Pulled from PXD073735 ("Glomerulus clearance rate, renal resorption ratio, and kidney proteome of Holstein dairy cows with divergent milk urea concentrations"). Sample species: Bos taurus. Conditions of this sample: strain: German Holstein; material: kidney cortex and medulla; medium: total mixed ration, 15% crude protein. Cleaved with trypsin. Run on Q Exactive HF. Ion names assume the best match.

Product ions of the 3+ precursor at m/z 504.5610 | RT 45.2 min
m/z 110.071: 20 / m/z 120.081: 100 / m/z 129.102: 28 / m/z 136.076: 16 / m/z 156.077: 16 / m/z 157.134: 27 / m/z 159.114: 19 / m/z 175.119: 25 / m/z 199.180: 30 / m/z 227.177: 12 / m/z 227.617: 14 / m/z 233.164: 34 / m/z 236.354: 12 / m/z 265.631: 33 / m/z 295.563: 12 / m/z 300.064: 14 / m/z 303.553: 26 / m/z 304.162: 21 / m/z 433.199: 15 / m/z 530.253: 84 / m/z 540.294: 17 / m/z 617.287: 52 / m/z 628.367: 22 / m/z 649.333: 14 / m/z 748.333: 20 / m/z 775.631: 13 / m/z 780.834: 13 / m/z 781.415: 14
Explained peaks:
y1: 175.119
y2: 304.162
y3: 433.199
y4: 530.253
y4(2+): 265.631
y5: 617.287
y6: 748.333
a2: 233.164
imm F: 120.081
Proposed peptide: FLEESASMSPEER
Estimated confidence: 99%
Modified residues: none
Calculated mass: 1510.6610 Da
Intensity explained: 53%
Backbone bonds with an ion: 6 of 12
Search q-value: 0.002
From protein: Ubiquitin carboxyl-terminal hydrolase isozyme L3 (UCHL3, Q2TBG8)
Protein positions: 122-134
Taxon: Bos taurus
Measured neutral mass: 1510.661 Da
Order not fixed by the main ion series: F1-S7